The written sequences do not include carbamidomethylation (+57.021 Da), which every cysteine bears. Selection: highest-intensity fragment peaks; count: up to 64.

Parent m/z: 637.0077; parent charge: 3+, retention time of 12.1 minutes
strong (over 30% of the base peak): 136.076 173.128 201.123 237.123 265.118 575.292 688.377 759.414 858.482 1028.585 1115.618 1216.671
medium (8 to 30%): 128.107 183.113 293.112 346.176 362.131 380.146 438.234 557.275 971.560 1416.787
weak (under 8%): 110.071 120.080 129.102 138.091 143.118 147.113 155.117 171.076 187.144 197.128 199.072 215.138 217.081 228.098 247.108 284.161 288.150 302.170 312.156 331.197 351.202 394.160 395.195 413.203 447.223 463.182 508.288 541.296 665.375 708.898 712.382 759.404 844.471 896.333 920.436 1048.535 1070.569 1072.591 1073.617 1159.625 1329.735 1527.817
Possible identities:
#1 VTYESLTSGIVAIHSGFK - almost certain
Precursor error: +1.0 ppm
Backbone bonds with an ion: 14 of 17
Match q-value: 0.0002
Stretches of unproven order: V1-T2, Y3-E4, G16-F17
Fragment assignments: [(147.113, "y(1)"), (351.202, "y(3)"), (438.234, "y(4)"), (575.292, "y(5)"), (288.150, "y(5)++"), (688.377, "y(6)"), (759.414, "y(7)"), (858.482, "y(8)"), (971.560, "y(9)"), (1028.585, "y(10)"), (1115.618, "y(11)"), (1216.671, "y(12)"), (665.375, "y(13)++"), (1416.787, "y(14)"), (708.898, "y(14)++"), (201.123, "b(2)"), (129.102, "y(1)-H2O"), (1527.817, "y(15)-H2O"), (183.113, "b(2)-H2O"), (346.176, "b(3)-H2O"), (920.436, "b(9)-H2O"), (173.128, "a(2)"), (187.144, "int(LT-CO)"), (197.128, "int(LT-H2O)"), (199.072, "int(ES-H2O)"), (215.138, "int(LT)"), (217.081, "int(ES)"), (237.123, "int(TY-CO)"), (247.108, "int(TY-H2O)"), (265.118, "int(TY)"), (284.161, "int(SLT-H2O)"), (293.112, "int(YE)"), (302.170, "int(SLT)"), (380.146, "int(YES)"), (394.160, "int(TYE)"), (110.071, "imm(H)"), (120.080, "imm(F)"), (136.076, "imm(Y)")]

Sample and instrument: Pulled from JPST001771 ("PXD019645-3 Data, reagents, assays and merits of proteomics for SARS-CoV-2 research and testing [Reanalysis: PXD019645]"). The sample: material: cells. Proteins were digested with trypsin. Which instrument? Orbitrap Fusion Lumos.